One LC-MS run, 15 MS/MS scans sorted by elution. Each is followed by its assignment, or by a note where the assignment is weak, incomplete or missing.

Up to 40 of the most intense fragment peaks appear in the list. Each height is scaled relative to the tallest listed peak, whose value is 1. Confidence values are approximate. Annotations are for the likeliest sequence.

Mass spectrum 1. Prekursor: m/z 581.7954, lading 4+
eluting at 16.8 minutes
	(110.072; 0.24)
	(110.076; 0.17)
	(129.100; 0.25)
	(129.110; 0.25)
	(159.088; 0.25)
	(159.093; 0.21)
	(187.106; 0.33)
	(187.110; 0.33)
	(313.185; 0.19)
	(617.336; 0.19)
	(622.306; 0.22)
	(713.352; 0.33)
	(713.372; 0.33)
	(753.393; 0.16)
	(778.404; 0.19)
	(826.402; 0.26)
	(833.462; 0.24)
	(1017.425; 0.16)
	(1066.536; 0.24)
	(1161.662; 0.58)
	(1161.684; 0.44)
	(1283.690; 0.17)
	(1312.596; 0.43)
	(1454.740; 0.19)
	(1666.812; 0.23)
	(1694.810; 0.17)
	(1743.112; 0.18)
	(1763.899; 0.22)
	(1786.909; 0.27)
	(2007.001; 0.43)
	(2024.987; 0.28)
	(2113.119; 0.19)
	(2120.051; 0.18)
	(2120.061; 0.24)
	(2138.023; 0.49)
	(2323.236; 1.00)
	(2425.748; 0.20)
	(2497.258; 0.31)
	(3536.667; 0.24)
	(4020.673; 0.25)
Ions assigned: {"187.11": "y2", "826.40": "y9", "313.19": "b3", "1066.54": "b9", "2024.99": "b18", "2138.02": "b19", "713.35": "b19^3+", "2120.05": "b19-H2O", "110.07": "imm. H", "129.11": "imm. R", "159.09": "imm. W"}
Proposed peptide: SPKESPFRHVFWGSGSHTLPA
Confidence in the match: 0.90
Explained intensity: 27%
Cleavages seen: 5 of 20
Protein: Transferrin receptor protein 1 (TFRC, P02786)
Position in protein: 691-711

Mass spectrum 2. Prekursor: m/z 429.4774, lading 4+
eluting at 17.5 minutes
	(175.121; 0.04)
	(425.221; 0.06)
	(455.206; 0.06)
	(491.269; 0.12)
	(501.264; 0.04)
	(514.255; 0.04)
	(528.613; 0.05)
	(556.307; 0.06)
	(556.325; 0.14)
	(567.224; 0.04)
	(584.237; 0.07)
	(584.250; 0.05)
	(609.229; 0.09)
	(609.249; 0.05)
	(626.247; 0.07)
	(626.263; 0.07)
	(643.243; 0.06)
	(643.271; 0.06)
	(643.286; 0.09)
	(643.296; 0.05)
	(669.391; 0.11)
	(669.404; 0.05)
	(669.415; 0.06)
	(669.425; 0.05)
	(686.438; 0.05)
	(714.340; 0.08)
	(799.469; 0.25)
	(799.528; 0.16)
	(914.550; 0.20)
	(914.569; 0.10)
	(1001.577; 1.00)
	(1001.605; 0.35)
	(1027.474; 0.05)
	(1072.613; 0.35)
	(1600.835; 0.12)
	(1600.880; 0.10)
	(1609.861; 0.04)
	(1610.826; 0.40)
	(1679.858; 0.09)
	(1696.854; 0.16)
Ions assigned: {"175.12": "y1", "686.44": "y5", "799.53": "y6", "914.55": "y7", "1001.58": "y8", "1072.61": "y9", "491.27": "y12^3+", "1600.84": "y13", "514.26": "b4", "643.29": "b5", "714.34": "b6", "556.33": "y4-NH3", "669.40": "y5-NH3", "626.25": "b5-NH3", "425.22": "precursor-NH3^4+"}
Proposed peptide: NERNEASDLLERLR
Confidence in the match: 0.99
Explained intensity: 51%
Cleavages seen: 9 of 13
Protein: Low affinity immunoglobulin epsilon Fc receptor (FCER2, P06734)
Position in protein: 129-142

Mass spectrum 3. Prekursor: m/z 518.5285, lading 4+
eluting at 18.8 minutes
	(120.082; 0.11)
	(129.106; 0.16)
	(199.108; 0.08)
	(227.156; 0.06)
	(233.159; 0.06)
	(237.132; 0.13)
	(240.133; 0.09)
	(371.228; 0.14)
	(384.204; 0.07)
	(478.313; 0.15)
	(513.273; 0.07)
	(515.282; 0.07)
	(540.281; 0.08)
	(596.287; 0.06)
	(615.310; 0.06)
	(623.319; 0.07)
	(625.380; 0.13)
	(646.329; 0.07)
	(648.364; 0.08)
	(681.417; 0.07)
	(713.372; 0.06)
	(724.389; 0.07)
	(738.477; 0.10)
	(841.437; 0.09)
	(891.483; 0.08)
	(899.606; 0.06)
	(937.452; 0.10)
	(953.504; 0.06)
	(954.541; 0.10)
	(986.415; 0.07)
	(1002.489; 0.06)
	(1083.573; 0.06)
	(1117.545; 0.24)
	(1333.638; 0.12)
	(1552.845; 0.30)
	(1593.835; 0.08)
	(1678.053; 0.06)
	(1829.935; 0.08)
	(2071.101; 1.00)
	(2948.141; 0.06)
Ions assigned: {"648.36": "y5", "891.48": "y7", "1117.55": "y9", "1333.64": "y11", "1593.84": "y13", "1829.94": "y15", "478.31": "b4", "625.38": "b5", "738.48": "b6", "954.54": "b8", "371.23": "y3-H2O", "1002.49": "y8-H2O", "2071.10": "precursor", "384.20": "internal VHF", "120.08": "imm. F"}
Proposed peptide: LKVHFLTDPENEMKEKL
Confidence in the match: 0.90
Explained intensity: 54%
Cleavages seen: 7 of 16
Protein: Tumor necrosis factor alpha-induced protein 3 (TNFAIP3, P21580)
Position in protein: 286-302

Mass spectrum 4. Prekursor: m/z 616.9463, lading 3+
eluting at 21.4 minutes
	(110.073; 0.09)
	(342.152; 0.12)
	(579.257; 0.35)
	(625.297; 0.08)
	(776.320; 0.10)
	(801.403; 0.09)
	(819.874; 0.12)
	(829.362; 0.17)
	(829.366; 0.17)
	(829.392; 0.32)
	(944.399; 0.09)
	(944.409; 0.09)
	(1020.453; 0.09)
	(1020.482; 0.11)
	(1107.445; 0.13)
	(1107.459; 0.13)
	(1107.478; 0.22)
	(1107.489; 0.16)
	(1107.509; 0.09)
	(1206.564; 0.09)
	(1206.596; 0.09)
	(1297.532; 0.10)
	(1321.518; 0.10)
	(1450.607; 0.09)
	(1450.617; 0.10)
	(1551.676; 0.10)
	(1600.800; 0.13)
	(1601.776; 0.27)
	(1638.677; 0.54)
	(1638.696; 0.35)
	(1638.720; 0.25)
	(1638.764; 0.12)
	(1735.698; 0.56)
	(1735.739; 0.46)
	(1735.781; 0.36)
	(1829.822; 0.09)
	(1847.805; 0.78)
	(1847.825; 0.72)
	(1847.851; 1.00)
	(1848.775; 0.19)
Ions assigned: {"342.15": "y2", "829.37": "y6", "944.41": "y7", "1107.46": "y8", "1206.56": "y9", "1321.52": "y10", "1450.61": "y11", "1551.68": "y12", "776.32": "y12^2+", "1638.68": "y13", "819.87": "y13^2+", "1735.74": "y14", "579.26": "y14^3+", "1020.45": "b9", "625.30": "b6-H2O", "110.07": "imm. H"}
Proposed peptide: LPSTEDVYDCRVEHW
Confidence in the match: 0.99
Explained intensity: 29%
Cleavages seen: 10 of 14
Protein: HLA class II histocompatibility antigen, DR alpha chain (HLA-DRA, P01903)
Position in protein: 179-193

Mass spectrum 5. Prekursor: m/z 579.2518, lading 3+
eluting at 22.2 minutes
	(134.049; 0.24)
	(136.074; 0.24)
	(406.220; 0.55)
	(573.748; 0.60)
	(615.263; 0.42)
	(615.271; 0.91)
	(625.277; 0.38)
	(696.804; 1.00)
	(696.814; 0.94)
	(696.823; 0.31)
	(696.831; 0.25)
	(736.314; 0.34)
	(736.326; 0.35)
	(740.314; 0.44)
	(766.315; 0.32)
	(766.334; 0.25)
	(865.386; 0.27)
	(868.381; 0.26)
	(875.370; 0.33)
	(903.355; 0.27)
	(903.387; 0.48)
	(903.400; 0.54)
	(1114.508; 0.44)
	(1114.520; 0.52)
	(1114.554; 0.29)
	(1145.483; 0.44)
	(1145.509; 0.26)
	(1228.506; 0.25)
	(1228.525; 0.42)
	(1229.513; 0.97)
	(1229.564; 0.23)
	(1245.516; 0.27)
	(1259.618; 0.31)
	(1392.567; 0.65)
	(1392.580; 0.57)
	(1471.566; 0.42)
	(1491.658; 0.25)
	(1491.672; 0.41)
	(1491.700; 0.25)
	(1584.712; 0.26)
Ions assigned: {"134.05": "y1", "1114.51": "y9", "1229.51": "y10", "615.27": "y10^2+", "1392.58": "y11", "696.80": "y11^2+", "1491.67": "y12", "1228.51": "b10-H2O", "615.26": "b10-NH3^2+", "736.31": "b12-H2O^2+", "1584.71": "b13-H2O", "868.38": "precursor^2+", "136.07": "imm. Y"}
Proposed peptide: EDVYDCRVEHWGLD
Confidence in the match: 0.90
Explained intensity: 37%
Cleavages seen: 5 of 13
Protein: HLA class II histocompatibility antigen, DR alpha chain (HLA-DRA, P01903)
Position in protein: 183-196

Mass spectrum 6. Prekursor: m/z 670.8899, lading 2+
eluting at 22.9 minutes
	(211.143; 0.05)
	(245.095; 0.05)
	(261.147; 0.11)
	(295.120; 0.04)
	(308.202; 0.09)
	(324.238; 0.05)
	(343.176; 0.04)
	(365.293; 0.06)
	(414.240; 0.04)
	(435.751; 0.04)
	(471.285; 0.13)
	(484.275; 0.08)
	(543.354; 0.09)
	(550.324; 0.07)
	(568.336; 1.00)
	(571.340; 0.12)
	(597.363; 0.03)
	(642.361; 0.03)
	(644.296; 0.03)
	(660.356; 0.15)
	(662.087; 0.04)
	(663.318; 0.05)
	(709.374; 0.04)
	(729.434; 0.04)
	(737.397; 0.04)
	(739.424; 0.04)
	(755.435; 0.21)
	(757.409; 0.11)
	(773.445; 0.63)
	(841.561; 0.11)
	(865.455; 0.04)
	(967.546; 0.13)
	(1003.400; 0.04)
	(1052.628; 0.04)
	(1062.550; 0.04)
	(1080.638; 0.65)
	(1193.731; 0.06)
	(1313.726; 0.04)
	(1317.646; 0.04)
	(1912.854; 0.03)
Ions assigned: {"261.15": "y2", "471.29": "y4", "568.34": "y5", "660.36": "b6", "773.45": "b7", "435.75": "b8^2+", "967.55": "b9", "484.28": "b9^2+", "1080.64": "b10", "1193.73": "b11", "597.36": "b11^2+", "550.32": "y5-H2O", "414.24": "b4-H2O", "642.36": "b6-H2O", "755.44": "b7-H2O", "1052.63": "a10", "211.14": "internal IP", "308.20": "internal IPP"}
Proposed peptide: TTKTEVIPPLIE
Confidence in the match: 0.99
Explained intensity: 75%
Cleavages seen: 6 of 11
Protein: Apolipoprotein B-100 (APOB, P04114)
Position in protein: 947-958

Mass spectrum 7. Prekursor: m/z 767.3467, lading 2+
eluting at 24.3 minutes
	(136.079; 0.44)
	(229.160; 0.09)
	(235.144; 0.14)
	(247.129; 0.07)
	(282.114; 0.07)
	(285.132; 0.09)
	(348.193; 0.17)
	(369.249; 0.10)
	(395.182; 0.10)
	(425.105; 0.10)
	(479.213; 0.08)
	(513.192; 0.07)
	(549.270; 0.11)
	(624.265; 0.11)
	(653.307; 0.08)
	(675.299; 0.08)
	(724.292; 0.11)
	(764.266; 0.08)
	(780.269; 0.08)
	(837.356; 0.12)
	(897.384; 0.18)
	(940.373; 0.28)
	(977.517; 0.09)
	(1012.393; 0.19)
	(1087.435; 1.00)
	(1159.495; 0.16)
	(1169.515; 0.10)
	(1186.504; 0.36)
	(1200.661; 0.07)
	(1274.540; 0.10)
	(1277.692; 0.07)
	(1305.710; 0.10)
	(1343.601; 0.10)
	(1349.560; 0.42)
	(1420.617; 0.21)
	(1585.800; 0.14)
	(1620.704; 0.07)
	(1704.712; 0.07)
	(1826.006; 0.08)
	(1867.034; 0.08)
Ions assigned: {"724.29": "y6", "940.37": "y8", "1087.44": "y9", "1186.50": "y10", "1349.56": "y11", "675.30": "y11^2+", "1420.62": "y12", "348.19": "b3", "1343.60": "b11", "1169.52": "y10-NH3"}
Proposed peptide: LAYVFTDRDFDDG
Confidence in the match: 0.99
Explained intensity: 46%
Cleavages seen: 7 of 12
Protein: Disintegrin and metalloproteinase domain-containing protein 10 (ADAM10, O14672)
Position in protein: 314-326

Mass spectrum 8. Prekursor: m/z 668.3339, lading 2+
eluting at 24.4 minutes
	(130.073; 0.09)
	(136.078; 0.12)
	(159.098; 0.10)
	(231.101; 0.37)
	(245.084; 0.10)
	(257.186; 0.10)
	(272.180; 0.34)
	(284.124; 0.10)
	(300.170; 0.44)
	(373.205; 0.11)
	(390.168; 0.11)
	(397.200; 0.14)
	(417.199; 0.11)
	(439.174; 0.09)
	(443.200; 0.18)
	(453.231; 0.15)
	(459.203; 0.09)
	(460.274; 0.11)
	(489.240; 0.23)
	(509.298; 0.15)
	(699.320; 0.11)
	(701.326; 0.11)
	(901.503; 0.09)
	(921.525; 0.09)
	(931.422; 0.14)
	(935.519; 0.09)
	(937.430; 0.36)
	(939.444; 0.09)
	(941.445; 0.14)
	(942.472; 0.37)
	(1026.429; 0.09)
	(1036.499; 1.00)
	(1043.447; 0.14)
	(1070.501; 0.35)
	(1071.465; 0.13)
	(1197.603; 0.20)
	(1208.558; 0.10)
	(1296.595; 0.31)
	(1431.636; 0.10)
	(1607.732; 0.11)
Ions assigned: {"460.27": "y4", "937.43": "y9", "1036.50": "y10", "300.17": "b2", "417.20": "y8-NH3^2+", "159.10": "a1", "272.18": "a2"}
Proposed peptide: WIVSDCTAEALK
Confidence in the match: 0.90
Explained intensity: 33%
Cleavages seen: 3 of 11
Protein: Lanosterol synthase (LSS, P48449)
Position in protein: 451-462

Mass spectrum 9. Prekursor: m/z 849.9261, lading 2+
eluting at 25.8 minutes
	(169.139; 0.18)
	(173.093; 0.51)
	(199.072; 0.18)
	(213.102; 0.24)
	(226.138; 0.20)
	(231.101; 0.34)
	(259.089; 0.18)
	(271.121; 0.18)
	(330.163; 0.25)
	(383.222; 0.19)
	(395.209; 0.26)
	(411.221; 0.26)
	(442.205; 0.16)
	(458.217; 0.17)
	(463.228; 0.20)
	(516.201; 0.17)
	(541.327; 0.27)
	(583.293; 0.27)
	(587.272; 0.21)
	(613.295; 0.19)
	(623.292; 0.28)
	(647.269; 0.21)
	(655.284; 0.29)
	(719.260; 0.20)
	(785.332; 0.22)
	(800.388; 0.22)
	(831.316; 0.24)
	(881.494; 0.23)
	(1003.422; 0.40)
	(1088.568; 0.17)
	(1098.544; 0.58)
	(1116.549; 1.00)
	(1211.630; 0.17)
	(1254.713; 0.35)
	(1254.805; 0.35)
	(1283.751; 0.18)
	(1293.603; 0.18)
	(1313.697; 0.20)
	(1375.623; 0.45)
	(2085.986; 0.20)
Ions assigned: {"173.09": "y2", "583.29": "y6", "231.10": "b2", "330.16": "b3", "1003.42": "b9", "1116.55": "b10", "411.22": "b4-H2O", "613.30": "b6-H2O", "1098.54": "b10-H2O"}
Proposed peptide: TEVVTTEENIPDVVPG
Confidence in the match: 0.90
Explained intensity: 36%
Cleavages seen: 5 of 15
Protein: Interferon gamma receptor 1 (IFNGR1, P15260)
Position in protein: 353-368

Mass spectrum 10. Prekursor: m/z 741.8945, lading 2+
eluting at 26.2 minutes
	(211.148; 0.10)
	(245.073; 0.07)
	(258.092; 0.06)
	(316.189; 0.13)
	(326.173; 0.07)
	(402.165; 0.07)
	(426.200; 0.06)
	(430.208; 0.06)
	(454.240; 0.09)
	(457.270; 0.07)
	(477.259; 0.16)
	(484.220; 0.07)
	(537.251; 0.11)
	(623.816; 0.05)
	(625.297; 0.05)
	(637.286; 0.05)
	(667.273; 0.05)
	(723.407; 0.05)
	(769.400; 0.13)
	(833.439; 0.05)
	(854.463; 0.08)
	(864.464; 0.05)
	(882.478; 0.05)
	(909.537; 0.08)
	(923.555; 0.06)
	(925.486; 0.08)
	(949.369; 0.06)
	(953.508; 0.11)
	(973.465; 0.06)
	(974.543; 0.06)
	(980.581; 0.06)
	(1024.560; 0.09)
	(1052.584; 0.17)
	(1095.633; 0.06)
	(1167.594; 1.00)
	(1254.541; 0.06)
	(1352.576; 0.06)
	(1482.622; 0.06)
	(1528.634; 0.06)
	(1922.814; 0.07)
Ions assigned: {"316.19": "y3", "769.40": "b7", "882.48": "b8", "953.51": "b9", "477.26": "b9^2+", "1052.58": "b10", "1167.59": "b11", "854.46": "y9-H2O", "864.46": "b8-H2O", "623.82": "b12-H2O^2+", "211.15": "internal PL", "326.17": "internal DPL", "454.24": "internal REPA"}
Proposed peptide: DLREPASIAVDPLS
Confidence in the match: 0.90
Explained intensity: 56%
Cleavages seen: 5 of 13
Protein: Very low-density lipoprotein receptor (VLDLR, P98155)
Position in protein: 554-567

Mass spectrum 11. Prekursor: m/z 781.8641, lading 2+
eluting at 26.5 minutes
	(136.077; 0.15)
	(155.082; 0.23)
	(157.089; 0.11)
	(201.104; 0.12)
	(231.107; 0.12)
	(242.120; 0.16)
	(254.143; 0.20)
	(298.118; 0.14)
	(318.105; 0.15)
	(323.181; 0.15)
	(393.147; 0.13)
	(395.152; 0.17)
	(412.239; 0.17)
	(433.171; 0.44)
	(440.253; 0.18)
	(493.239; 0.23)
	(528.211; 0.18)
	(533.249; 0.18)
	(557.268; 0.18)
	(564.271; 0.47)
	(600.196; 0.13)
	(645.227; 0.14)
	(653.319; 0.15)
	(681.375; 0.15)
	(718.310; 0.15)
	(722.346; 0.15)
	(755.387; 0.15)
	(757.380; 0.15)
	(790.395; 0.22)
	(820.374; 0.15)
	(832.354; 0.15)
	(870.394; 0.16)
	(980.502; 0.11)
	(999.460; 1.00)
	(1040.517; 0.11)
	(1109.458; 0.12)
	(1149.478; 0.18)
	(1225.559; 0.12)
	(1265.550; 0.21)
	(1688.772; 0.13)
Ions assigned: {"564.27": "y5", "242.12": "b3", "440.25": "b5", "755.39": "b8", "870.39": "b9", "999.46": "b10", "323.18": "b4-H2O", "433.17": "internal PGYD", "136.08": "imm. Y"}
Proposed peptide: SPGVVISDDEPGYDL
Confidence in the match: 0.90
Explained intensity: 37%
Cleavages seen: 5 of 14
Protein: Hypoxanthine-guanine phosphoribosyltransferase (HPRT1, P00492)
Position in protein: 5-19

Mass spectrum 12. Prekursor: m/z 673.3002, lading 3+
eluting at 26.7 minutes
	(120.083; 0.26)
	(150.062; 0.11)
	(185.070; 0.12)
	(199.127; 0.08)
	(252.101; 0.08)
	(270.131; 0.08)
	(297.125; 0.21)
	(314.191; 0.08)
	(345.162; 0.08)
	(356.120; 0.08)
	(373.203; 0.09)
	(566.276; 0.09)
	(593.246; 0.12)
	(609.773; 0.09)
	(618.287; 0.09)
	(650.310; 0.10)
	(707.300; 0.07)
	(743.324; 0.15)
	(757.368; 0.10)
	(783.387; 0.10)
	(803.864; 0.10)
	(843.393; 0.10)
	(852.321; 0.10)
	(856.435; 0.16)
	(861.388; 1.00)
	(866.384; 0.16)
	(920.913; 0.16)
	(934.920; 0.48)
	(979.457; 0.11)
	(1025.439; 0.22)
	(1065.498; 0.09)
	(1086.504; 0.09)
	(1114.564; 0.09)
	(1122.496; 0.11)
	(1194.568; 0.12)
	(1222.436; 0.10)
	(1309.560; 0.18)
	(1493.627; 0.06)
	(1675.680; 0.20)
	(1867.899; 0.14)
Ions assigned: {"150.06": "y1", "297.13": "y2", "743.32": "b7", "856.44": "b8", "618.29": "b12^2+", "803.86": "b15^2+", "861.39": "b16^2+", "934.92": "b17^2+", "852.32": "y15-NH3^2+", "609.77": "b12-NH3^2+", "120.08": "imm. F"}
Proposed peptide: LPSDSQDLGQHGLEEDFM
Confidence in the match: 0.90
Explained intensity: 46%
Cleavages seen: 6 of 17
Protein: Serglycin (SRGN, P10124)
Position in protein: 140-157

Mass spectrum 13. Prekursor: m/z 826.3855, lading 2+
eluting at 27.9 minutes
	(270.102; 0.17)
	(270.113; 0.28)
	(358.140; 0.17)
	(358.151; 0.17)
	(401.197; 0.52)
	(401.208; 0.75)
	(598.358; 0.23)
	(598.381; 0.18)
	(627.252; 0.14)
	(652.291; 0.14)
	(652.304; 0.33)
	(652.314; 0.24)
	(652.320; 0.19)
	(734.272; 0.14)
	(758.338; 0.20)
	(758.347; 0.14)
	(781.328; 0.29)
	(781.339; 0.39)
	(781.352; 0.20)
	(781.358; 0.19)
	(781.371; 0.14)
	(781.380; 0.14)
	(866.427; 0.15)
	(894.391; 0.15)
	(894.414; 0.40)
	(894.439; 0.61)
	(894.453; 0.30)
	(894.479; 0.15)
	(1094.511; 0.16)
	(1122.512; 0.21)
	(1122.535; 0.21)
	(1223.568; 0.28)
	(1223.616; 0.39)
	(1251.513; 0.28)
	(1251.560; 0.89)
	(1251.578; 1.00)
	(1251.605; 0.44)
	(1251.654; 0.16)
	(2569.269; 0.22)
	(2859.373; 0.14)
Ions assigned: {"401.21": "y4", "758.34": "y7", "652.30": "b6", "781.35": "b7", "894.44": "b8", "1122.54": "b10", "1251.56": "b11", "1223.57": "a11", "270.11": "internal PGD", "358.14": "internal PME", "627.25": "internal PMEPGD"}
Proposed peptide: (pyro)-QPRTADEIPMEPGDI
Confidence in the match: 0.90
Explained intensity: 35%
Cleavages seen: 5 of 14
Protein: Alpha-(1,6)-fucosyltransferase (FUT8, Q9BYC5)
Position in protein: 514-528

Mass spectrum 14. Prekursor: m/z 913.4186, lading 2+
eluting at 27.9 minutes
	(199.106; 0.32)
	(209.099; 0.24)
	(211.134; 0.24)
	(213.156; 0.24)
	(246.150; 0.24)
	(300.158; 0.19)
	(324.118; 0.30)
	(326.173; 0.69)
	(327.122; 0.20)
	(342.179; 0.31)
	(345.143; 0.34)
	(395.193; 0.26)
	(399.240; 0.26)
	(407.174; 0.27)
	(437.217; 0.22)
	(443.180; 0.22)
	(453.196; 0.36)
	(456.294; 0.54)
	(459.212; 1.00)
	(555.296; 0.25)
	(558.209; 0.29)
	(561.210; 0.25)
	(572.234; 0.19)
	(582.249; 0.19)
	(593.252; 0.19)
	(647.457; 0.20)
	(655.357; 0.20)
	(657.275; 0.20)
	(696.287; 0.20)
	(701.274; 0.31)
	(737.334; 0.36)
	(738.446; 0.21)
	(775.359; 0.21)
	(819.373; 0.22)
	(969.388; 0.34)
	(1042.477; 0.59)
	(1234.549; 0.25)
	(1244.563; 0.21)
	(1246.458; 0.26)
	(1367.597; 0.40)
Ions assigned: {"459.21": "y4", "1042.48": "b9", "1367.60": "b12"}
Proposed peptide: LIDPESEEEPDLPEVD
Confidence in the match: 0.60

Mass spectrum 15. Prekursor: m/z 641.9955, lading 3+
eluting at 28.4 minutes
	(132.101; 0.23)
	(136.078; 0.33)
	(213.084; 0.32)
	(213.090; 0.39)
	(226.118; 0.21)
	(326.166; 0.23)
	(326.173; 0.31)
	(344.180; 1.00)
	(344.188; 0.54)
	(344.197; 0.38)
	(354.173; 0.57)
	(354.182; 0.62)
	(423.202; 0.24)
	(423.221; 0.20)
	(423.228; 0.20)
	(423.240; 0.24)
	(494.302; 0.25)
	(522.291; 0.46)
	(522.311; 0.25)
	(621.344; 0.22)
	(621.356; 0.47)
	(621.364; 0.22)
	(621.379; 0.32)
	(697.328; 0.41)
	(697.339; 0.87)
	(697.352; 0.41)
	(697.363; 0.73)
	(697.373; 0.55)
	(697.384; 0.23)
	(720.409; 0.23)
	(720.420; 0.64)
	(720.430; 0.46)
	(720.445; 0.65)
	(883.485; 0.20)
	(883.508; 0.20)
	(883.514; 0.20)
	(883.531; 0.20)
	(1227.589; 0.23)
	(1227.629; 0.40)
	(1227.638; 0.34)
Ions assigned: {"132.10": "y1", "344.18": "y3", "697.35": "y7", "522.29": "b5", "621.36": "b6", "720.43": "b7", "883.49": "b8", "1227.63": "b11", "326.17": "y3-H2O", "494.30": "a5", "226.12": "internal PGA", "354.17": "internal PGAQ", "423.22": "internal PPVE", "136.08": "imm. Y"}
Proposed peptide: VPPVEVVYSQEPGAQPDL
Confidence in the match: 0.90
Explained intensity: 35%
Cleavages seen: 7 of 17
Protein: Proline-rich transmembrane protein 3 (PRRT3, Q5FWE3)
Position in protein: 255-272

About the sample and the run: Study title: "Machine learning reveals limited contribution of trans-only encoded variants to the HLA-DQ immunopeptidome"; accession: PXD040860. The origin of the sample is Homo sapiens. Sample details: run type: fraction series; strain: IHW09093; material: HLA-homozygous B lymphoblastoid cells; medium: RPMI with 15% fetal bovine serum and sodium pyruvate; extract: HLA-DQ-bound peptides (SPVL3 antibody affinity eluate); fraction: RP-HPLC fraction 22. Peptides analyzed as is, no protease digest. Instrument of acquisition: TripleTOF 5600.